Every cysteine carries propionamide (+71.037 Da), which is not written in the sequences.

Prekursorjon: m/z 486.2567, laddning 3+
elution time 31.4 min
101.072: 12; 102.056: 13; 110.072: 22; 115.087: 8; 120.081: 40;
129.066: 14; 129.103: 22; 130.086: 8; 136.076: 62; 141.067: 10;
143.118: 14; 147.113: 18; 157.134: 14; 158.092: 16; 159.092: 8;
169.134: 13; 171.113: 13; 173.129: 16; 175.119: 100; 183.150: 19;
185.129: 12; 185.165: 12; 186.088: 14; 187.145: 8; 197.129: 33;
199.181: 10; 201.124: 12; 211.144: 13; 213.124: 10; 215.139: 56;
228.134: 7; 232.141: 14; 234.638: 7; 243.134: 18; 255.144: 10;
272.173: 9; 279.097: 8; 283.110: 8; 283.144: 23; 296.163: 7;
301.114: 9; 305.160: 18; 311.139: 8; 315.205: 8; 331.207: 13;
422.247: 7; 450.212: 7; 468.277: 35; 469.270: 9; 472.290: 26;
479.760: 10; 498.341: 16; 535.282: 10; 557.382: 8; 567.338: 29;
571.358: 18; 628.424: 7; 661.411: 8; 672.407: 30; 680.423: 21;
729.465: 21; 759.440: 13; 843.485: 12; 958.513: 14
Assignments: 175.119 (y1 +R), 232.141 (y2 +G), 331.207 (y3 +V), 234.638 (y4²⁺ +H), 567.338 (y5 +V), 680.423 (y6 +L), 843.485 (y7 +Y), 422.247 (y7²⁺), 958.513 (y8 +D), 479.760 (y8²⁺), 243.134 (b2 +EL), 158.092 (y1-NH3), 296.163 (b3-H2O), 102.056 (a1), 215.139 (a2), 129.066 (int AG), 157.134 (int LA-CO), 185.129 (int LA), 186.088 (int GQ), 279.097 (int DY), 301.114 (int GQD), 101.072 (imm(Q)), 110.072 (imm(H)), 136.076 (imm(Y))
Suggested sequence: ELAGQDYLVHVGR, probability 0.99
Precursor mass error: +0.9 ppm
Backbone bonds with an ion: 9 of 12
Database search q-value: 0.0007
Peptide ends: one end was not made by the enzyme
Residues the ladder does not order: E1-L2, A3-Q5

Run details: Digest: trypsin. The experiment used Q Exactive as its mass spectrometer.